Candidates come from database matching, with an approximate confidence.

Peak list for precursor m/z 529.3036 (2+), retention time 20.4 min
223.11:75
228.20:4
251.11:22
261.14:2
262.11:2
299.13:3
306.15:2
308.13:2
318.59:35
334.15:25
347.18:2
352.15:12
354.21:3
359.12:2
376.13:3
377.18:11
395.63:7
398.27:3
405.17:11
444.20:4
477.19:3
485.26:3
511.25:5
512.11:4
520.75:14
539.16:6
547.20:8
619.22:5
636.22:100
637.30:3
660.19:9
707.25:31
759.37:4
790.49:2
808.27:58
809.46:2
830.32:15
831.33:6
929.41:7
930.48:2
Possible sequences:
- KVAVLGGDGNK, 99%
Elemental formula: C45H80N14O15
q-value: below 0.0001
Protein match: GTP cyclohydrolase 1 type 2 homolog (yqfO, P54472)
Residues the ladder does not order: G6-G9, N10-K11
Labelled peaks:
y2: 261.14
y6: 547.20
y7: 660.19
y8: 759.37
y9: 830.32
y10: 929.41
b2: 228.20
b3: 299.13
b4: 398.27
b5: 511.25
y9 M+1: 831.33
y10 M+1: 930.48

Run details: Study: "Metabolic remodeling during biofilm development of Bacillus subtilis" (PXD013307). Taxonomy: Bacillus subtilis subsp. subtilis NCIB 3610 = ATCC 6051 = DSM 10. Experimental condition: strain: NCIB 3610; material: pellicle biofilm cells; time: 28 h. The proteins had been digested by trypsin. The data were collected using HCD fragmentation. Low-resolution MS/MS; allow 0.5 m/z on fragment masses.